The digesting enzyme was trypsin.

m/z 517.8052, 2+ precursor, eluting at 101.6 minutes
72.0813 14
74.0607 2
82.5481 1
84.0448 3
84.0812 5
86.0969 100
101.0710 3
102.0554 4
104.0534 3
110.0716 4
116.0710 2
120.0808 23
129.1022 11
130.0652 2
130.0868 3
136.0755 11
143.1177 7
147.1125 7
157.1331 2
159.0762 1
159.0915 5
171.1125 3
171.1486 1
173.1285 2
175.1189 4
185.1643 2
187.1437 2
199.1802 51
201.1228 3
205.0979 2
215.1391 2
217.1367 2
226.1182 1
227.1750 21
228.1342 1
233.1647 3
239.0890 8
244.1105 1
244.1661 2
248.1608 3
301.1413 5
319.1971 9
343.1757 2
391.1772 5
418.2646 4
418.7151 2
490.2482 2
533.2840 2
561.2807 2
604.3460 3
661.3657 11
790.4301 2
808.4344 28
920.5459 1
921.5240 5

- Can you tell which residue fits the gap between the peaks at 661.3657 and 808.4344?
  Here the gap is 147.0687, a match for phenylalanine (F) with its residue mass of 147.0684.

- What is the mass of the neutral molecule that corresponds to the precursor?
  1033.596 Da = 2 × (m/z − 1.00728).

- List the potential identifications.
  ILFGWVATK (firm)

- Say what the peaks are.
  {"immonium L/I": 86.0969, "a2": 199.1802, "y7": 808.4344, "immonium F": 120.0808, "b2": 227.1750, "immonium V": 72.0813, "y1-H2O": 129.1022, "y6": 661.3657, "y3": 319.1971, "y1": 147.1125, "internal-VA-CO": 143.1177, "immonium K-NH3": 84.0812, "immonium W": 159.0915, "internal-FGW": 391.1772, "y8": 921.5240, "y4": 418.2646, "y4-NH3 2+": 201.1228, "y2": 248.1608, "y1-NH3": 130.0868, "y5": 604.3460, "internal-VA": 171.1125, "internal-GWV": 343.1757, "immonium T": 74.0607, "internal-FG": 205.0979, "y7-H2O": 790.4301}

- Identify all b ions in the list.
  b2.

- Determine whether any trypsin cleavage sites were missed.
  The peptide contains none.